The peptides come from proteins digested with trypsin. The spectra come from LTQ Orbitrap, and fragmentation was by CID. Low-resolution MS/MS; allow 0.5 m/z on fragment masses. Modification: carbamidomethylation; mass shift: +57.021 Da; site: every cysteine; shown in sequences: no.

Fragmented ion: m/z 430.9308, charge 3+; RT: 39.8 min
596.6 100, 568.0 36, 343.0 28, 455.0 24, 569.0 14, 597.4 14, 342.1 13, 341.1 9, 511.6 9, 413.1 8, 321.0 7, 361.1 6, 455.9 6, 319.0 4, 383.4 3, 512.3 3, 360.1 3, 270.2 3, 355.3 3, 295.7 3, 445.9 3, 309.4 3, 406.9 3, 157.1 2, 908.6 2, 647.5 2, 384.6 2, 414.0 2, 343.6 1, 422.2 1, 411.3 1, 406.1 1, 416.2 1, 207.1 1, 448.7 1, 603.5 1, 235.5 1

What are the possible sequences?
1. VGLLPHEVIVSK, probability 0.99

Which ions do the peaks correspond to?
m/z 596.6: y11++
m/z 568.0: y10++
m/z 455.0: y8++
m/z 511.6: y9++
m/z 383.4: b4
m/z 270.2: b3
m/z 355.3: a4
m/z 445.9: y8-H2O++
m/z 309.4: b6++
m/z 157.1: b2
m/z 908.6: y8

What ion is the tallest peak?
That's y11++ at m/z 596.6, in other words the last 11 residues (GLLPHEVIVSK), charge 2+.

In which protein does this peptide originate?
Leucine-binding protein domain-containing protein (ACA1_279470, L8H749), residues 55 to 66.

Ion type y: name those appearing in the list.
y8, y9, y10 and y11.